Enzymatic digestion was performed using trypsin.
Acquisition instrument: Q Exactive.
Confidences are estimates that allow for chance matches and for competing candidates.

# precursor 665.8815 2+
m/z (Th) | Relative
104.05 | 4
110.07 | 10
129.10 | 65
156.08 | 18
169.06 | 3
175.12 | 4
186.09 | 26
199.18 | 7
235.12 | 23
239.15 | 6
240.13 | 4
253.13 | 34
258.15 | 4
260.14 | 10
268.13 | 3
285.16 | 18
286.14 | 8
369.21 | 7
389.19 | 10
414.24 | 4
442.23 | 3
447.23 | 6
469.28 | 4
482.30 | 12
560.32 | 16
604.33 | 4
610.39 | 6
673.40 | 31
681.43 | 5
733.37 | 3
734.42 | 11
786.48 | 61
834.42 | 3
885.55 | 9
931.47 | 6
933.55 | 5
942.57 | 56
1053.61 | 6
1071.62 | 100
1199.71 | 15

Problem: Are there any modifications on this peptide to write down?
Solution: Nope.

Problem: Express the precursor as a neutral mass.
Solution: In daltons, 1329.748, from (m/z − 1.00728) × 2.

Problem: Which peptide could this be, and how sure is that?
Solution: MKEGVILINTGR
Estimated confidence: secure, 99%
Other possibilities: none in contention

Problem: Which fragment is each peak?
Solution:
imm(M) 104.05
y_1 175.12
internal KE-H2O 240.13
internal KE 258.15
b_2 260.14
internal EGV-H2O 268.13
internal EGV 286.14
b_3 389.19
internal KEGV 414.24
y_4 447.23
y_5 560.32
y_6 673.40
y_7 786.48
y_8 885.55
y_9 942.57
y_10-H2O 1053.61
y_10 1071.62
y_11 1199.71
Likely also present: LIDEVHEAGTPTETLNEK, charge 3, m/z 666.00; its peaks: y_5 604.33, y_6 733.37, y_7 834.42, y_8 931.47